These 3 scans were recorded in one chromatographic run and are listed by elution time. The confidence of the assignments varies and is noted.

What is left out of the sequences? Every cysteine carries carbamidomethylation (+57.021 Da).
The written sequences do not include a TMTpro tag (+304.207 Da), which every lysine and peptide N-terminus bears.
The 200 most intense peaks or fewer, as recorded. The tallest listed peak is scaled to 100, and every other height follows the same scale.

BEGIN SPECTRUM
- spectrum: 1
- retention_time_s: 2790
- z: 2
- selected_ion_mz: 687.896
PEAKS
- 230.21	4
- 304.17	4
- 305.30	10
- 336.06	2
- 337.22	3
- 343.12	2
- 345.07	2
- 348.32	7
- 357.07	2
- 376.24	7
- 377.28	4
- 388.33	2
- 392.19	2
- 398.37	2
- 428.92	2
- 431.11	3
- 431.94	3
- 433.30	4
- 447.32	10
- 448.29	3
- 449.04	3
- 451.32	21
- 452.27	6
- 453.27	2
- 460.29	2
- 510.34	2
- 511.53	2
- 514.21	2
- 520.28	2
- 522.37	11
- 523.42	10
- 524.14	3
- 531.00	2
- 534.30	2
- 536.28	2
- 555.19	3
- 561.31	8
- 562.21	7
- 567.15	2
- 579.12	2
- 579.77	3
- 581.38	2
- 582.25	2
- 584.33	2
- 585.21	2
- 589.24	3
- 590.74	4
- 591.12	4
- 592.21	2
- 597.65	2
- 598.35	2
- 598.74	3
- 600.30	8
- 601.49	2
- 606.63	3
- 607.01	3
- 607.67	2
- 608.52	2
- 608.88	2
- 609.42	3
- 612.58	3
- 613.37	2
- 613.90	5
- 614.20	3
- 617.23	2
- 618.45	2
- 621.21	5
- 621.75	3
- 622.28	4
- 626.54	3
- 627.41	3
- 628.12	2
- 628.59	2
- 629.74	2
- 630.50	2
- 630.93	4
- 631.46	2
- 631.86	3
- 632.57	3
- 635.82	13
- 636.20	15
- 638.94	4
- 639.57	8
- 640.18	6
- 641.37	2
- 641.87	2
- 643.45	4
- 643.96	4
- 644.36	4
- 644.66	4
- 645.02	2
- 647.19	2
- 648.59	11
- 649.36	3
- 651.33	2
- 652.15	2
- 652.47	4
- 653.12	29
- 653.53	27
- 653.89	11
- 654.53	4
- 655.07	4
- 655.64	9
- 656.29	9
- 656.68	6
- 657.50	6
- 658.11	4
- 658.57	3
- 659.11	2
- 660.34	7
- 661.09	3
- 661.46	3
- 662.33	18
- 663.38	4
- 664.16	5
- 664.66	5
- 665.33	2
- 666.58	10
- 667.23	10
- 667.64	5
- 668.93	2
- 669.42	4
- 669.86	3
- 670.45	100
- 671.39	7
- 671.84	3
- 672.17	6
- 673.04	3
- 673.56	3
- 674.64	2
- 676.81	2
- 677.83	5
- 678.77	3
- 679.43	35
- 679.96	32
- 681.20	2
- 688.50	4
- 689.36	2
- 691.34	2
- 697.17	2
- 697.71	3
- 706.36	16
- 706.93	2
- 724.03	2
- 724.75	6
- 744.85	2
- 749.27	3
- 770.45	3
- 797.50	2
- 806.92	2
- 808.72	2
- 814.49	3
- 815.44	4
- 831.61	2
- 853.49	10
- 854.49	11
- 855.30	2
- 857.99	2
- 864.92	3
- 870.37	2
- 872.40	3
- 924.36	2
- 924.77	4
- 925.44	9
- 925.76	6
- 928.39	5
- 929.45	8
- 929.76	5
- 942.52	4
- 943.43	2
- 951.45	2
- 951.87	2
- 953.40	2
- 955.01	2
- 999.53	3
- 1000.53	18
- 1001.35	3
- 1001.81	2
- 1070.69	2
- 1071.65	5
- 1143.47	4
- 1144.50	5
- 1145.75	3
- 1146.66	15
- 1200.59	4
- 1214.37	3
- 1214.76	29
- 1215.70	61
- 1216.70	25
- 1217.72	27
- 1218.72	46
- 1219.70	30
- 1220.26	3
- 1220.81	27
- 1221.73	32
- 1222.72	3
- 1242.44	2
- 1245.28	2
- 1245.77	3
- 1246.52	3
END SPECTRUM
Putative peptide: AANEYAK (55%)
Fragment ions: 451.32 = y1 | 662.33 = a4 | 522.37 = y2 | 447.32 = b2 | 853.49 = b5 | 561.31 = b3 | 376.24 = b1 | 348.32 = a1 | 452.27 = y1 iso1 | 999.53 = y6 | 814.49 = y4 | 448.29 = b2 iso1

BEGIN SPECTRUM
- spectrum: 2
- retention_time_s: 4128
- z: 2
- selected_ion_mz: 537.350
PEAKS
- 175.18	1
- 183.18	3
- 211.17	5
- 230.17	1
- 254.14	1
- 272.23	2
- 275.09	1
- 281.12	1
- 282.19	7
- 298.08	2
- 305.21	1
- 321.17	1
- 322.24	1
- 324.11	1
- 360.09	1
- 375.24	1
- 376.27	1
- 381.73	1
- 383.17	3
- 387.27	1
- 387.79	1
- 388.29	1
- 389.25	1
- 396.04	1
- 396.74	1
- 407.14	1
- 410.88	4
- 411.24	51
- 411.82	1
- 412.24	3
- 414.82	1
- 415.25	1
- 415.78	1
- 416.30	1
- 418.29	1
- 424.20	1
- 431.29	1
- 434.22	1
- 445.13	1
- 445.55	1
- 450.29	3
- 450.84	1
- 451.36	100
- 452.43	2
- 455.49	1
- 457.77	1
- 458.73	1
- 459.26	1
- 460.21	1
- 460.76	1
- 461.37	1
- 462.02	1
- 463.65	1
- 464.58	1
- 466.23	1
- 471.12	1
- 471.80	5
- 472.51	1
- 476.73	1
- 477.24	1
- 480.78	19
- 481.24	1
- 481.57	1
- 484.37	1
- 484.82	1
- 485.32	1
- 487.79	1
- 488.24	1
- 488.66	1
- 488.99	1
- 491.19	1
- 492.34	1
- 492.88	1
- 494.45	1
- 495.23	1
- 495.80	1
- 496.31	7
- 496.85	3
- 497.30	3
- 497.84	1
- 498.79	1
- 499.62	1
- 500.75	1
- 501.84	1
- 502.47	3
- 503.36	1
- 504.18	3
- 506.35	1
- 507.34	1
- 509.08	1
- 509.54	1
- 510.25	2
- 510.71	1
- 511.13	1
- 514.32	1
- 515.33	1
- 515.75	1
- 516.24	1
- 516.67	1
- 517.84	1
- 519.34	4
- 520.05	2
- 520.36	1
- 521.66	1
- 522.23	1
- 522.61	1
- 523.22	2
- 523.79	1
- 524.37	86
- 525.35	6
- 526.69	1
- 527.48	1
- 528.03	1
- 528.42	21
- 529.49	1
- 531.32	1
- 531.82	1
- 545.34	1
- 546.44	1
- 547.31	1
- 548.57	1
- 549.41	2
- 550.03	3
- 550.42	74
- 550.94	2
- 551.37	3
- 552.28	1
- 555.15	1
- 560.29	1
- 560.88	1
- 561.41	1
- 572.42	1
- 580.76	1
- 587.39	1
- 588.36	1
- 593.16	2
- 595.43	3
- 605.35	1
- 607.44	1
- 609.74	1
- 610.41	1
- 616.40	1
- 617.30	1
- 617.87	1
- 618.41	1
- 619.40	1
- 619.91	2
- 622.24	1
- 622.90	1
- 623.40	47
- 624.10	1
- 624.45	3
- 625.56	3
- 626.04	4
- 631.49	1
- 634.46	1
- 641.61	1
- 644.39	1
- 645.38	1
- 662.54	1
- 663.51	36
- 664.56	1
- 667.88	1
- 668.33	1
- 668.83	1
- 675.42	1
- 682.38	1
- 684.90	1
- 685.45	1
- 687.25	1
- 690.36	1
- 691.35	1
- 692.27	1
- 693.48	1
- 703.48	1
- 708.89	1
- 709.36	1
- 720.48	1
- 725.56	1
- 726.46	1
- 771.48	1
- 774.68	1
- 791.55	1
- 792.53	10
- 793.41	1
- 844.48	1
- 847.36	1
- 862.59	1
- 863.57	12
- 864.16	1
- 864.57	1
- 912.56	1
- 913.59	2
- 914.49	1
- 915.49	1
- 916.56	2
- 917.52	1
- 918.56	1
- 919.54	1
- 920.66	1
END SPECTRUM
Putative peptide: no peptide assigned

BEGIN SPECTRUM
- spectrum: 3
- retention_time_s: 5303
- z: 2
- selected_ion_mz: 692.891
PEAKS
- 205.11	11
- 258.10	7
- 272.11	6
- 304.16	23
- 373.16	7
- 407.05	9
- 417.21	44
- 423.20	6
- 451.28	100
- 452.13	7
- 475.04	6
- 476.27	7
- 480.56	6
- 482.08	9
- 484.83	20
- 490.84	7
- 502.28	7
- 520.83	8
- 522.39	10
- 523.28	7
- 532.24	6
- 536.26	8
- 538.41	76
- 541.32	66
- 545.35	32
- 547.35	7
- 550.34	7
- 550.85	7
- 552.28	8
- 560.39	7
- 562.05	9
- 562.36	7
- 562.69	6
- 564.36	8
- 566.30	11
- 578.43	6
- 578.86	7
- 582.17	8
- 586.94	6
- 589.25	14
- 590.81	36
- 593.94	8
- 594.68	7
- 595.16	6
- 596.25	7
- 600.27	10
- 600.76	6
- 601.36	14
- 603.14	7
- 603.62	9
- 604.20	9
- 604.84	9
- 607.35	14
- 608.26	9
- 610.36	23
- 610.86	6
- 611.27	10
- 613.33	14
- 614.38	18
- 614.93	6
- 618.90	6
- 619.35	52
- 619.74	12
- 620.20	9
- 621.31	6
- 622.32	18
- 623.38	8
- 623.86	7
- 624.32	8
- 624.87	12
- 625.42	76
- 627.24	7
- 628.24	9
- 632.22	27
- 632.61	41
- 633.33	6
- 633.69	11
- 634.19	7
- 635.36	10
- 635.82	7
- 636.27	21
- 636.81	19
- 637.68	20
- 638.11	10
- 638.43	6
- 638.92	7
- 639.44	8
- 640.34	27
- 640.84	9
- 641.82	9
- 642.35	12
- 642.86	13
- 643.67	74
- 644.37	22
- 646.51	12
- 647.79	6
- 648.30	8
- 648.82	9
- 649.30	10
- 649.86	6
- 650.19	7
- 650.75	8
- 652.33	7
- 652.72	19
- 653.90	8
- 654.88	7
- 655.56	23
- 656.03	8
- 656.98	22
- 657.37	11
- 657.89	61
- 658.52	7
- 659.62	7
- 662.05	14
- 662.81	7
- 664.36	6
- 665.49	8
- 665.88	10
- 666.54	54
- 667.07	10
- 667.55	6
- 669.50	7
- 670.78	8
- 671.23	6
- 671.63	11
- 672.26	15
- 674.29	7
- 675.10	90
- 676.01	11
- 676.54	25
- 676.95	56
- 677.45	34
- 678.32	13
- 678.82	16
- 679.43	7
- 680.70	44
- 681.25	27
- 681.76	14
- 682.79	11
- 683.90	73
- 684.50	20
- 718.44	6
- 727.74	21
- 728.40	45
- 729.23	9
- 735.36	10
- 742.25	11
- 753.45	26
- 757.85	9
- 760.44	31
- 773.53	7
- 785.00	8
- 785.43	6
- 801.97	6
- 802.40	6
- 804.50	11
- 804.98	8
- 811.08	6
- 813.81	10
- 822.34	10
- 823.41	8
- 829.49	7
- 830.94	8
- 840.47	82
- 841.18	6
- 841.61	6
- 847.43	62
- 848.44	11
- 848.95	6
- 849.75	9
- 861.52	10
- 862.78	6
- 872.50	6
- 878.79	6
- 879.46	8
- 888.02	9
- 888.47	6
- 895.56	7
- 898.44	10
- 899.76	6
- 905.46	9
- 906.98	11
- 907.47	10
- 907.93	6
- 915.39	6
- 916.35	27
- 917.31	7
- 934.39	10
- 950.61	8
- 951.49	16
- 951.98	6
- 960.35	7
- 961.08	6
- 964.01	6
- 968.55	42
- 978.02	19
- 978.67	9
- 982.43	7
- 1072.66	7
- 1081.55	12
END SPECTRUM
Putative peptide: not identified

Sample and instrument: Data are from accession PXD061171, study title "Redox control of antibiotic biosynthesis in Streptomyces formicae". The biological material was derived from Streptomyces formicae. Protease used: trypsin. The mass spectrometer used was Orbitrap Eclipse, with CID as the fragmentation method. Fragment masses are of low resolution, good to about 0.5 m/z.